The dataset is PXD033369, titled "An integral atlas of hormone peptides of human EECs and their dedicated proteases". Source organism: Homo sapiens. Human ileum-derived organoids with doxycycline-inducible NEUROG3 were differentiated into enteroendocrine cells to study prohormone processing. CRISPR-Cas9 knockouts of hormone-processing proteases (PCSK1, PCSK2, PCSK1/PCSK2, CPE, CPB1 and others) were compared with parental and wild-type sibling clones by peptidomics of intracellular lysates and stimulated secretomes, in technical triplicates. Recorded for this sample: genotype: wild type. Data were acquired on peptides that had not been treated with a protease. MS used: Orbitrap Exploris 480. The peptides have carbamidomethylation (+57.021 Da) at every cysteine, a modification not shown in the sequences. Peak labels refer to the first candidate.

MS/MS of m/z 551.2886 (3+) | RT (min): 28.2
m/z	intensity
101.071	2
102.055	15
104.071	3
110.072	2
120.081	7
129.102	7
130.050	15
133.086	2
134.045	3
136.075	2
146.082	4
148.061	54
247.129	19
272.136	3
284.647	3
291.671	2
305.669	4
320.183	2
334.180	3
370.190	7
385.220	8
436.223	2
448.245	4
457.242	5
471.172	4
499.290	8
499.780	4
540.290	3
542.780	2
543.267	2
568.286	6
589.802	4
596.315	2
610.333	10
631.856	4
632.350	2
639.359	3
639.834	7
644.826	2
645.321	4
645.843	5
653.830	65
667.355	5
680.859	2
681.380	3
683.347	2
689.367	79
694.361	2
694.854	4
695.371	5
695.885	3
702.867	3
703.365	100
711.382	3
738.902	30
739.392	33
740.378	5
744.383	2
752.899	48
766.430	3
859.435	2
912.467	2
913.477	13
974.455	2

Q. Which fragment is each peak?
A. 148.061 y1 +E | 247.129 y2 +V | 913.477 y8 | 457.242 y8 2+ | 272.136 b2 +DR | 385.220 b3 +L | 610.333 b5 +PQ | 305.669 b5 2+ | 370.190 b6 2+ +E | 589.802 b10 2+ | 653.830 b11 2+ +Q | 703.365 b12 2+ +V | 752.899 b13 2+ +V | 130.050 y1-H2O | 644.826 b11-H2O 2+ | 645.321 b11-NH3 2+ | 694.361 b12-H2O 2+ | 694.854 b12-NH3 2+ | 744.383 b13-NH3 2+ | 568.286 internal PGREQ | 667.355 internal PGREQV | 101.071 imm(Q) | 102.055 imm(E)

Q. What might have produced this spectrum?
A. DRLPQEPGREQVVE
Match confidence: 99%

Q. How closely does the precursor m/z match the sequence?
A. Calc. m/z 551.2848, error +6.9 ppm.

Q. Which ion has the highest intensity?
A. The annotation at m/z 703.365 is b12 2+, which stands for the first 12 residues (DRLPQEPGREQV), charge 2+.

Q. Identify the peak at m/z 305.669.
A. The identity of the m/z 305.669 peak is b5 2+: the first 5 residues (DRLPQ), charge 2+.